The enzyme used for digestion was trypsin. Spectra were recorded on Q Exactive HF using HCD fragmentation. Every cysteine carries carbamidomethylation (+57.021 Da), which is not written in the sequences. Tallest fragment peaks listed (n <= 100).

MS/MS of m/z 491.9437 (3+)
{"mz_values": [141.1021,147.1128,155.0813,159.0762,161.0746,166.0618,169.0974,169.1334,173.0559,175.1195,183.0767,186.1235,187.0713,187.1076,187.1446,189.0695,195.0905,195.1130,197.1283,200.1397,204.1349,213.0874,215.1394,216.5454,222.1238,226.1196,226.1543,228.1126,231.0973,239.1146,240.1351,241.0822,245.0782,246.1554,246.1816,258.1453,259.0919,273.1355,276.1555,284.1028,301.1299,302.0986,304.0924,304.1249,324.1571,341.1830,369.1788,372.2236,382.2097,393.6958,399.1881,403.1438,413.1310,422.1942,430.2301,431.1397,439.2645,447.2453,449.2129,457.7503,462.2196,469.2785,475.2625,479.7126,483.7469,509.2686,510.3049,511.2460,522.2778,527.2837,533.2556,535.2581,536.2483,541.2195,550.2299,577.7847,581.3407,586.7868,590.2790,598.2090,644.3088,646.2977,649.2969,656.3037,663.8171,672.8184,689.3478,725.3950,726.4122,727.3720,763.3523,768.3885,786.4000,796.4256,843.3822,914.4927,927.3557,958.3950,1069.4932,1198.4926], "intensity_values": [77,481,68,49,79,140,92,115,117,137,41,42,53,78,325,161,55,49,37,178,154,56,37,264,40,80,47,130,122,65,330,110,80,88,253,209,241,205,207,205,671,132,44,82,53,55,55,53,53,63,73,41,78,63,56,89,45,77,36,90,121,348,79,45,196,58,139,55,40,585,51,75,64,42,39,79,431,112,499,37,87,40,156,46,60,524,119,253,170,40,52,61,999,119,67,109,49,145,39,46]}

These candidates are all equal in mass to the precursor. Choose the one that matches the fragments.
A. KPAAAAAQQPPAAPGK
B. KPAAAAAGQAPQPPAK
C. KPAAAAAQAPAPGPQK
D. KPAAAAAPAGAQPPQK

D; KPAAAAAPAGAQPPQK. Per candidate, the matched b and y ions number 8 for A, 6 for B, 7 for C and 10 for D.

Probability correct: 98%
Peak assignments: 147.1128 y1; 372.2236 y3; 469.2785 y4; 725.3950 y7; 796.4256 y8; 447.2453 y9++; 226.1543 b2; 439.2645 b5; 510.3049 b6; 581.3407 b7; 258.1453 y2-NH3